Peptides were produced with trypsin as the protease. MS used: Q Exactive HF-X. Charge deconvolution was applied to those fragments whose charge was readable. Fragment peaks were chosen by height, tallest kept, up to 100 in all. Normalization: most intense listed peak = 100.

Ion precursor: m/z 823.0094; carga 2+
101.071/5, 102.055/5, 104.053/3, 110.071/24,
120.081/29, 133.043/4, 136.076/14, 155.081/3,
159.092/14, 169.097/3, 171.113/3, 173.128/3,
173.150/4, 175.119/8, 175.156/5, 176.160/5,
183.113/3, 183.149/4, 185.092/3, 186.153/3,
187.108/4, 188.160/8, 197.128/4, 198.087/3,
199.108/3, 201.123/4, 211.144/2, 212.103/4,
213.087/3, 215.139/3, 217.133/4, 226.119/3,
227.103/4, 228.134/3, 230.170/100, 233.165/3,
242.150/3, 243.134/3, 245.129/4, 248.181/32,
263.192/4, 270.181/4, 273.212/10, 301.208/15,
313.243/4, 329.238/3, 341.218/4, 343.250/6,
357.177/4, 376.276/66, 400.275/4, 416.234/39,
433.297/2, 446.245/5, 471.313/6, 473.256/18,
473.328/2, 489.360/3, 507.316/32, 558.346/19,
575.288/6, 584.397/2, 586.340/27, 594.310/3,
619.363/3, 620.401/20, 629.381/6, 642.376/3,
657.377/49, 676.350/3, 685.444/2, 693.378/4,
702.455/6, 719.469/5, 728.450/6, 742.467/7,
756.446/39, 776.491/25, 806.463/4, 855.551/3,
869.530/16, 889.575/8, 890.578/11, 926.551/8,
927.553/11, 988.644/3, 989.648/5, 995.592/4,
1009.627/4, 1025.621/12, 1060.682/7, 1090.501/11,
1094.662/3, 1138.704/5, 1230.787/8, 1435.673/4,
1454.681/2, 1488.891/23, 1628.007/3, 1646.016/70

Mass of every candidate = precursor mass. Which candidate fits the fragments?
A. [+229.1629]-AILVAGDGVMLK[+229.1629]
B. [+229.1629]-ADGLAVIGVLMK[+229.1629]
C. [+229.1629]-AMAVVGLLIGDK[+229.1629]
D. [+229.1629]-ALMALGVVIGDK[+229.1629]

Pick B, [+229.1629]-ADGLAVIGVLMK[+229.1629]. Matching the b and y ions to the spectrum gives 9 for A, 17 for B, 2 for C and 2 for D.

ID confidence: 99%
Matched peaks:
  104.053 immonium M
  230.170 intact tag
  242.150 internal GLA
  270.181 internal VIG
  273.212 a1
  301.208 b1
  341.218 internal GLAV
  357.177 internal DGLA
  376.276 y1
  416.234 b2
  473.256 b3
  507.316 y2
  558.346 a4
  586.340 b4
  620.401 y3
  629.381 a5
  657.377 b5
  719.469 y4
  728.450 a6
  756.446 b6
  776.491 y5
  869.530 b7
  889.575 y6
  926.551 b8
  988.644 y7
  1025.621 b9
  1138.704 b10